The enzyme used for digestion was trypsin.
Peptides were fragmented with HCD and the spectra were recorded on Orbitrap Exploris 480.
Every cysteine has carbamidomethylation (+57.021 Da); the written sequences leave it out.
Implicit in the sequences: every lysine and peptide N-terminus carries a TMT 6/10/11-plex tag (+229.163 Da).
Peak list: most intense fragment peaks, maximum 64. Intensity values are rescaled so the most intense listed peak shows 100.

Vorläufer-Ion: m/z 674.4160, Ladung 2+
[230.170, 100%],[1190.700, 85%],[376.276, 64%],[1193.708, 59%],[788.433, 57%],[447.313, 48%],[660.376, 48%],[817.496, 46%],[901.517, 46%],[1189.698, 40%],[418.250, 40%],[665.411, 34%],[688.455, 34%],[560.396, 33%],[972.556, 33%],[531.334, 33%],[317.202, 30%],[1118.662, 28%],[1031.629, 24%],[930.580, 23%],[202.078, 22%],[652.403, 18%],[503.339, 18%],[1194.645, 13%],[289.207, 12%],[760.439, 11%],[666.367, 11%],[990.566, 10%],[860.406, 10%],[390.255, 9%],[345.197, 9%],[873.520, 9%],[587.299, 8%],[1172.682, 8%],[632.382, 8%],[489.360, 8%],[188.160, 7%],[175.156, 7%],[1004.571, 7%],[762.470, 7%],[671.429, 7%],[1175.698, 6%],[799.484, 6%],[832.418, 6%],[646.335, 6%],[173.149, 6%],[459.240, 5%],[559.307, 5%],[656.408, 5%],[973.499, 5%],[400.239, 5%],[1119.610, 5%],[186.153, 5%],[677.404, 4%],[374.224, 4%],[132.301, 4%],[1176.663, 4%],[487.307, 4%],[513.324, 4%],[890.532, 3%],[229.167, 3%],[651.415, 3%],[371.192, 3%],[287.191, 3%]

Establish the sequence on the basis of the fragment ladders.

For the precursor at m/z 674.4160 in charge state 2+, the neutral mass is 1346.817 Da.

The y series goes from the C-terminus, and its starting value is water plus a proton (19.018):
y1 376.276: +357.258 = K(+229.16)
y2 447.313: +71.037 = A
y3 560.396: +113.083 = L/I
y4 688.455: +128.059 = Q
y5 817.496: +129.041 = E
y6 930.580: +113.084 = L/I
y7 1031.629: +101.049 = T
Intact peptide (MH+) less the final y ion: 316.20 = S with the terminal +229.16

b ladder (N-terminus first), start = proton (1.007):
b1 317.202: +316.195 = S with the terminal +229.16
b2 418.250: +101.048 = T
b3 531.334: +113.084 = L/I
b4 660.376: +129.042 = E
b5 788.433: +128.057 = Q
b6 901.517: +113.084 = L/I
b7 972.556: +71.039 = A
(MH+ - H2O) less the final b ion: 357.26 = K(+229.16)

The spectrum is assigned to STIEQLAK, calculated mass 1346.818 Da. Caveat: nothing in these steps tells L from I.

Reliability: very high, 99%
Assigned peaks: 230.17 (cleaved tag), 289.21 (a(1)), 317.20 (b(1)), 371.19 (internal IEQ), 376.28 (y(1)), 390.26 (a(2)), 400.24 (b(2)-H2O), 418.25 (b(2)), 447.31 (y(2)), 503.34 (a(3)), 513.32 (b(3)-H2O), 531.33 (b(3)), 560.40 (y(3)), 632.38 (a(4)), 660.38 (b(4)), 665.41 (precursor-H2O 2+), 671.43 (y(4)-NH3), 688.46 (y(4)), 760.44 (a(5)), 788.43 (b(5)), 799.48 (y(5)-H2O), 817.50 (y(5)), 873.52 (a(6)), 901.52 (b(6)), 930.58 (y(6)), 972.56 (b(7)), 1031.63 (y(7))